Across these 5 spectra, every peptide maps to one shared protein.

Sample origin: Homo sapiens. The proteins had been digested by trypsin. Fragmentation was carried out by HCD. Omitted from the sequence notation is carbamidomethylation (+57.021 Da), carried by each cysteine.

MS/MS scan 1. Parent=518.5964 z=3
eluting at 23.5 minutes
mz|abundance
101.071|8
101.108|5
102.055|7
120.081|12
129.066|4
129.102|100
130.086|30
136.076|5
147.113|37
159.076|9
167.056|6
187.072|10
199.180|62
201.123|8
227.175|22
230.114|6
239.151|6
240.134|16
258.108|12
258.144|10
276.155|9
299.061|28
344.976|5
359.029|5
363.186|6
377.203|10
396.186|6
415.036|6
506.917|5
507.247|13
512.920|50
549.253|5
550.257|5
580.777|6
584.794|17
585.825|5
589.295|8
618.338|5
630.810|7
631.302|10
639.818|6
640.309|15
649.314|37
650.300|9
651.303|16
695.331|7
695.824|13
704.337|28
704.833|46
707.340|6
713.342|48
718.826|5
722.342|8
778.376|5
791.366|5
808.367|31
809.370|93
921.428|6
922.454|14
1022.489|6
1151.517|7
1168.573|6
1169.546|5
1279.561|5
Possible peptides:
  KQESFCRLQTEK: 0.99
Peak assignments: {"101.071": "imm(Q)", "101.108": "a1+", "102.055": "imm(E)", "120.081": "b2-H2O++", "129.102": "y1-H2O+", "130.086": "y1-NH3+", "147.113": "y1+", "230.114": "internal-QT", "239.151": "b2-H2O+", "240.134": "b2-NH3+", "258.108": "internal-QE", "258.144": "y2-H2O+", "276.155": "y2+", "377.203": "y3+", "512.920": "parent-NH3+++", "580.777": "b9-NH3++", "584.794": "y9++", "589.295": "b9++", "630.810": "b10-H2O++", "631.302": "b10-NH3++", "639.818": "b10++", "640.309": "y10-H2O++", "649.314": "y10++", "695.331": "b11-H2O++", "695.824": "b11-NH3++", "704.337": "b11++", "704.833": "y11-NH3++", "713.342": "y11++", "1168.573": "y9+"}
Probably co-isolated: LLSATGESEK [z=2] - b2+ 227.175, y3+ 363.186, y5+ 549.253, y6+ 650.300, y8+ 808.367

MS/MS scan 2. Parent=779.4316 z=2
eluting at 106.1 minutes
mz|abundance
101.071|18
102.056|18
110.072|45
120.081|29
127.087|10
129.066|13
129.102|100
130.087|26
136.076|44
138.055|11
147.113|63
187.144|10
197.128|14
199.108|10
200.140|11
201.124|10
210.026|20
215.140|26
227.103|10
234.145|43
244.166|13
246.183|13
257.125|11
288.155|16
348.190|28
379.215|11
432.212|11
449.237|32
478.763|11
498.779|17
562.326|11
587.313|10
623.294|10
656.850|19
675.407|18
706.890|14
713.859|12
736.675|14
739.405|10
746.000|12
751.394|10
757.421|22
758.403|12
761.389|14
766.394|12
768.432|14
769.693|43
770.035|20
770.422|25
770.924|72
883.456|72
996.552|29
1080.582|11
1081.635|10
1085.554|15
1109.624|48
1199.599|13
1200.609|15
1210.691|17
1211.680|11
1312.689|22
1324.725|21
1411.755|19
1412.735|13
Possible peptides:
  LQERLQDILTNSK: 0.99
Peak assignments: {"101.071": "imm(Q)", "102.056": "imm(E)", "129.102": "y1-H2O+", "130.087": "y1-NH3+", "147.113": "y1+", "187.144": "internal-LT-CO", "197.128": "internal-LT-H2O", "215.140": "internal-LT", "234.145": "y2+", "348.190": "y3+", "432.212": "y4-NH3+", "449.237": "y4+", "498.779": "b8++", "562.326": "y5+", "675.407": "y6+", "768.432": "b6+", "770.422": "parent-H2O++", "770.924": "parent-NH3++", "883.456": "b7+", "996.552": "b8+", "1081.635": "a9+", "1109.624": "b9+", "1210.691": "b10+", "1324.725": "b11+", "1411.755": "b12+"}

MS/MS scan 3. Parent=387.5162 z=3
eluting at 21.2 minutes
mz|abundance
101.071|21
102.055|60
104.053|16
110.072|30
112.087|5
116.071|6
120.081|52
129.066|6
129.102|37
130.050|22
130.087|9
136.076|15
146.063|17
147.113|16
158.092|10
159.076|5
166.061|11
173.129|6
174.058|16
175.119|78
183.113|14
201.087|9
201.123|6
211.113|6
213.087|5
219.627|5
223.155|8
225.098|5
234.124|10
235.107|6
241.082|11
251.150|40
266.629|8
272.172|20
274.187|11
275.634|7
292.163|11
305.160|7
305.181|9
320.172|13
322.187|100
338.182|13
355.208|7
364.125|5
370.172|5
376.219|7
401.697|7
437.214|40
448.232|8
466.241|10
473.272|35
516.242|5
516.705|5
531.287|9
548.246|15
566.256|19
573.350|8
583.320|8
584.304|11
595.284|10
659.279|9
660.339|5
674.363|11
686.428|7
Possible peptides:
  LHSQEEDFR: 0.99
Peak assignments: {"101.071": "imm(Q)", "102.055": "imm(E)", "110.072": "imm(H)", "112.087": "imm(R-NH3)", "120.081": "imm(F)", "158.092": "y1-NH3+", "175.119": "y1+", "223.155": "a2+", "225.098": "internal-HS", "251.150": "b2+", "305.160": "y2-NH3+", "320.172": "b3-H2O+", "322.187": "y2+", "338.182": "b3+", "437.214": "y3+", "448.232": "b4-H2O+", "466.241": "b4+", "548.246": "y4-H2O+", "566.256": "y4+", "595.284": "b5+"}

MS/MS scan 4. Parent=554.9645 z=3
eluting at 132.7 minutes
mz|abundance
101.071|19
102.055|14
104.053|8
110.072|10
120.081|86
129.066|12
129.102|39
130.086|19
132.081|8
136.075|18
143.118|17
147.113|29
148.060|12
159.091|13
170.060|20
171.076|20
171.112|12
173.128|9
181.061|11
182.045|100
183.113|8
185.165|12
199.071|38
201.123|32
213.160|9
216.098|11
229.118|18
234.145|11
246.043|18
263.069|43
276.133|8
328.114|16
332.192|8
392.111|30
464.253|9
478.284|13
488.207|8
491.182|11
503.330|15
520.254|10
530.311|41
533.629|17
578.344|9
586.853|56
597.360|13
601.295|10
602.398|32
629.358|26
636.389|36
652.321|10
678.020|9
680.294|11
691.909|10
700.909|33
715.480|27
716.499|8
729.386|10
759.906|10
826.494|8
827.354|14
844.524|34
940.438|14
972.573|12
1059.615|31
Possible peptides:
  DM[Oxidation]EVLSQEIVRLSK: 0.99
Peak assignments: {"101.071": "imm(Q)", "102.055": "imm(E)", "104.053": "imm(M)", "129.102": "y1-H2O+", "130.086": "y1-NH3+", "147.113": "y1+", "199.071": "b2-CH4SO+", "234.145": "y2+", "263.069": "b2+", "328.114": "b3-CH4SO+", "392.111": "b3+", "478.284": "y8-NH3++", "491.182": "b4+", "503.330": "y4+", "530.311": "y9++", "533.629": "parent-CH4SO+++", "578.344": "y10-NH3++", "586.853": "y10++", "602.398": "y5+", "636.389": "y11++", "691.909": "y12-H2O++", "700.909": "y12++", "715.480": "y6+", "844.524": "y7+", "1059.615": "y9+"}

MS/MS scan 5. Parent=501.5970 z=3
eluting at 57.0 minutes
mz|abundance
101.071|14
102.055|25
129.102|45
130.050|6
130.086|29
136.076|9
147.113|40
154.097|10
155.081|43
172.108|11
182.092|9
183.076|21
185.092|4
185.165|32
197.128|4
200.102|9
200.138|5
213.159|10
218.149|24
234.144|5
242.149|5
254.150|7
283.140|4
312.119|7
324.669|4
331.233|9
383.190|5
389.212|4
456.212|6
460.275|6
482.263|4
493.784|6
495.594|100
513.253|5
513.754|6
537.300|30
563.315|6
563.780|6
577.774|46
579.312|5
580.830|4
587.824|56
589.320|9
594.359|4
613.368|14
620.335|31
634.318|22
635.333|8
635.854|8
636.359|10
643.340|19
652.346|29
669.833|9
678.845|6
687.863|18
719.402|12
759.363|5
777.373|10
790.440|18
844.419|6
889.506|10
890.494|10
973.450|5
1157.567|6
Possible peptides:
  QAETSRLQEELAK: 0.99
Peak assignments: {"101.071": "a1+", "102.055": "imm(E)", "129.102": "y1-H2O+", "130.086": "y1-NH3+", "147.113": "y1+", "172.108": "a2+", "182.092": "b2-H2O+", "183.076": "b2-NH3+", "200.102": "b2+", "200.138": "y2-H2O+", "218.149": "y2+", "242.149": "internal-LQ", "312.119": "b3-NH3+", "331.233": "y3+", "460.275": "y4+", "493.784": "y8++", "495.594": "parent-H2O+++", "513.253": "b9-H2O++", "513.754": "b9-H2O++ iso1", "537.300": "y9++", "577.774": "b10-H2O++", "579.312": "y10-NH3++", "587.824": "y10++", "589.320": "y5+", "634.318": "b11-H2O++", "643.340": "y11-H2O++", "652.346": "y11++", "669.833": "b12-H2O++", "678.845": "b12++", "687.863": "y12++"}
Probably co-isolated: VLQATVVAVGSGSKGK [z=3] - b2+ 213.159, y6+ 563.315, y7+ 620.335, y8+ 719.402, y9+ 790.440, y10+ 889.506

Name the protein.
GRIP1-associated protein 1 (GRIPAP1, Q4V328).

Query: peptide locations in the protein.
LHSQEEDFR (82-90), QAETSRLQEELAK (218-230), KQESFCRLQTEK (238-249), LQERLQDILTNSK (628-640), DMEVLSQEIVRLSK (812-825).

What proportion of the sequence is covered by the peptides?
A total of 61 of 841 residues (7%).